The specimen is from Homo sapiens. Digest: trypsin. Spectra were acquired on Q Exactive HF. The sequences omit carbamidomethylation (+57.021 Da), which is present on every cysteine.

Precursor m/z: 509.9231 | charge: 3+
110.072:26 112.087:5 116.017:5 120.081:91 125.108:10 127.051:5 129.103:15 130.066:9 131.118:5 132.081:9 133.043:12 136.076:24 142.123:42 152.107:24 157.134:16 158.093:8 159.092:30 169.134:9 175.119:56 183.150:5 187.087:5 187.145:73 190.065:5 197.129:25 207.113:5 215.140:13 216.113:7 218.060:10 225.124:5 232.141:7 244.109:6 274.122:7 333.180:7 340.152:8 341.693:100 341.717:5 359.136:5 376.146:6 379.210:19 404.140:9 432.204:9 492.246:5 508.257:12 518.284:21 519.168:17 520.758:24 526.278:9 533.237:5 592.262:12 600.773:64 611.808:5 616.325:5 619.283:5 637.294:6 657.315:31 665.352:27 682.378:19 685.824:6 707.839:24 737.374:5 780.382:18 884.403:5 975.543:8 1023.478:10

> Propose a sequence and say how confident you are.
1. LTICGWDFGFRR [very strong, 99%]

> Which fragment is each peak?
175.119,y1
682.378,y5
341.693,y5++
492.246,y7++
520.758,y8++
600.773,y9++
657.315,y10++
707.839,y11++
215.140,b2
158.093,y1-NH3
518.284,y4-NH3
665.352,y5-NH3
333.180,y5-NH3++
780.382,y6-NH3
1023.478,y8-NH3
592.262,y9-NH3++
197.129,b2-H2O
187.145,a2
190.065,int CG-CO
216.113,int GW-CO
218.060,int CG
244.109,int GW
274.122,int IC
359.136,int GWD
404.140,int CGW
519.168,int CGWD
112.087,imm. R-NH3
120.081,imm. F
133.043,imm. C(cam)
159.092,imm. W
Probably co-isolated: FFHLAFEEEFGR/3 at m/z 510.25, with y2 232.141, y3 379.210, b3 432.204, b5 616.325, y5 637.294